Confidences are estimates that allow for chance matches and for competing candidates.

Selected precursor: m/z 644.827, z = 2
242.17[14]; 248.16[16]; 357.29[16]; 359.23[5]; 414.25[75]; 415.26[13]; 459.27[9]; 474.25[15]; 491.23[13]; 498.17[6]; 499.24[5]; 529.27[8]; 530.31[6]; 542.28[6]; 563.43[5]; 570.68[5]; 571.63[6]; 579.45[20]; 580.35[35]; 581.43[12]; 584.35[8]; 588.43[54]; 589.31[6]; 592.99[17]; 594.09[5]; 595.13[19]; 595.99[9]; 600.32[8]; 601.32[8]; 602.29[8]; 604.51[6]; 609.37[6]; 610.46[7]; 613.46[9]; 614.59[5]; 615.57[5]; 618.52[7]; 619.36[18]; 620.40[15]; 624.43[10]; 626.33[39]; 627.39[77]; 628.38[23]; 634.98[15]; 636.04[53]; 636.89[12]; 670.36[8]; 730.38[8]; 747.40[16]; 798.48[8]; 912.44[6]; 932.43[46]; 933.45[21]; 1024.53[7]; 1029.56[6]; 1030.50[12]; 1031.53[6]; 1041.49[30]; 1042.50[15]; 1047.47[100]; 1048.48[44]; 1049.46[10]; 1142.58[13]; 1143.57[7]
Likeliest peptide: LKDGQQQNETK
Certainty: near certain, 99%
Alternative assignments: none
PTMs: none; Chemical formula: C52H89N17O21; Calculated monoisotopic mass: 1287.6419 Da; Share of listed intensity explained: 62%; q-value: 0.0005; Measured neutral mass: 1287.639 Da
Fragment annotation:
b2+: 242.17
y2+: 248.16
b3+: 357.29
y3-H2O+: 359.23
b4+: 414.25
b4+ M+1: 415.26
y4-NH3+: 474.25
y4+: 491.23
b5+: 542.28
y10-H2O++: 579.45
y10++: 588.43
y5-H2O+: 601.32
y5+: 619.36
precursor-H2O++: 636.04
b6+: 670.36
y6-NH3+: 730.38
y6+: 747.40
b7+: 798.48
b8+: 912.44
y8+: 932.43
y8+ M+1: 933.45
b9-NH3+: 1024.53
y9-H2O+: 1029.56
y9-NH3+: 1030.50
y9-NH3+ M+1: 1031.53
b9+: 1041.49
b9+ M+1: 1042.50
y9+: 1047.47
y9+ M+1: 1048.48
b10+: 1142.58
b10+ M+1: 1143.57

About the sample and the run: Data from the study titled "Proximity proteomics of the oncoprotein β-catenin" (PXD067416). The sample was sourced from Homo sapiens. Conditions of this sample: strain: HEK293T; material: cells, streptavidin pull-down of biotinylated proteins; genotype: BioID-CTNNB1 fusion, transient; treatment: biotin; dose: 50 µM biotin; time: 18 h biotin labelling; medium: DMEM with 10% fetal bovine serum. The peptides come from proteins digested with trypsin. Instrument and fragmentation method: LTQ Orbitrap Velos, CID. Fragment m/z values are accurate only to about 0.5.